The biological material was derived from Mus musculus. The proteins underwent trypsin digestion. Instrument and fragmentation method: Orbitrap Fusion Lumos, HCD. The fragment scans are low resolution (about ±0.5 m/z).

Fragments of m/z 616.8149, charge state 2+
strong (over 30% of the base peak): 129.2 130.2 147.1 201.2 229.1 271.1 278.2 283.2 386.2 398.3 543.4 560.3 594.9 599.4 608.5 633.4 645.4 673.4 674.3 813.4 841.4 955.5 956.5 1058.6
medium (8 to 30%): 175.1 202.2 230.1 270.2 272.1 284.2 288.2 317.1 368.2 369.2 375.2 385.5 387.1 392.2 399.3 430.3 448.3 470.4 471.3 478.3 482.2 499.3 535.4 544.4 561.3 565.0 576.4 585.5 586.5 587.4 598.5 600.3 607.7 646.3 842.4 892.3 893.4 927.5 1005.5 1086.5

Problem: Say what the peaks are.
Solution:
129.2  y1-18
147.1  y1
270.2  b2-18
271.1  b2-17
278.2  y2
288.2  b2
375.2  y3-17
392.2  y3
478.3  b9^2
560.3  y5
561.3  y5 isotope
673.4  y6
674.3  y6 isotope
841.4  b8
842.4  b8 isotope
927.5  y9-18 or a9
955.5  b9
956.5  b9 isotope
1086.5  b10

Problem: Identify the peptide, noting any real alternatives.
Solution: {"MRTGNLPANMK": "99%"}

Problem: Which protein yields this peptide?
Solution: Receptor-type tyrosine-protein phosphatase alpha (Ptpra, P18052), residues 577 to 587; the same sequence is also encoded elsewhere (other genes: 1).

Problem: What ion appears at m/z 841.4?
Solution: Peak m/z 841.4 -> b8: the first 8 residues (MRTGNLPA), charge 1+.

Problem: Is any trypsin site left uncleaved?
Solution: 1 left uncut: after R2.

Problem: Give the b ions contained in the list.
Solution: b2, b8, b9 and b10.